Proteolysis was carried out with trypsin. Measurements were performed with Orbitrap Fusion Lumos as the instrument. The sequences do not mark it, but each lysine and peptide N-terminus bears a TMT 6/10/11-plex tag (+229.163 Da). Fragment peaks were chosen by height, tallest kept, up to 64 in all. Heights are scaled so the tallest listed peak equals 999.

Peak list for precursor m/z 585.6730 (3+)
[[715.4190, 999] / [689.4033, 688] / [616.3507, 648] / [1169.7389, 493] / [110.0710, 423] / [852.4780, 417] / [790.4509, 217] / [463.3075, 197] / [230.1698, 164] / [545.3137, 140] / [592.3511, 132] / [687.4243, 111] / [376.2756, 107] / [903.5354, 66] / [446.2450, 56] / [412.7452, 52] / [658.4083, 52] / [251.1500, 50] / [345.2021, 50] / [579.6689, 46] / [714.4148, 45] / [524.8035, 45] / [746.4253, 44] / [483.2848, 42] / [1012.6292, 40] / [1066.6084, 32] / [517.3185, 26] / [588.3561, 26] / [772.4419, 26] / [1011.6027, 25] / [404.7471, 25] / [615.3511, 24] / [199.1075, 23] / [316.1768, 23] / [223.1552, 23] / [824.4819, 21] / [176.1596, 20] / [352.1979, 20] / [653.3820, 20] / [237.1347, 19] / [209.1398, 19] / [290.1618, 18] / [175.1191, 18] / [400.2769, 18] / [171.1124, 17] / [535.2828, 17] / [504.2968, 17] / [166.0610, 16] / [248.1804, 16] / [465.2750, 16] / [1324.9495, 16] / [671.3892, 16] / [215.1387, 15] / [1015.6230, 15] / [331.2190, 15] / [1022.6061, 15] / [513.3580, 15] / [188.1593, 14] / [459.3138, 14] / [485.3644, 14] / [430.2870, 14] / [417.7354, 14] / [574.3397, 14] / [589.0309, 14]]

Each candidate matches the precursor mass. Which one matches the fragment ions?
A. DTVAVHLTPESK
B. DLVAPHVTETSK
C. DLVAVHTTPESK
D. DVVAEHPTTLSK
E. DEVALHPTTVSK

DTVAVHLTPESK, labeled A. The counts of b and y ions that match are 13 for A, 3 for B, 9 for C, 3 for D and 3 for E.

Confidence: 0.99
Ions assigned: 376.2756 [y1], 463.3075 [y2], 592.3511 [y3], 689.4033 [y4], 790.4509 [y5], 903.5354 [y6], 446.2450 [b2], 545.3137 [b3], 616.3507 [b4], 715.4190 [b5], 852.4780 [b6], 483.2848 [b7(2+)], 1066.6084 [b8], 223.1552 [y2-H2O(2+)], 574.3397 [y3-H2O], 671.3892 [y4-H2O], 772.4419 [y5-H2O], 417.7354 [b6-H2O(2+)], 524.8035 [b8-H2O(2+)], 517.3185 [a3], 588.3561 [a4], 687.4243 [a5], 824.4819 [a6], 579.6689 [precursor-H2O(3+)], 171.1124 [int. VA], 199.1075 [int. TP], 209.1398 [int. VH-CO], 215.1387 [int. LT], 237.1347 [int. VH], 251.1500 [int. HL], 352.1979 [int. HLT], 110.0710 [Imm-H], 230.1698 [whole tag]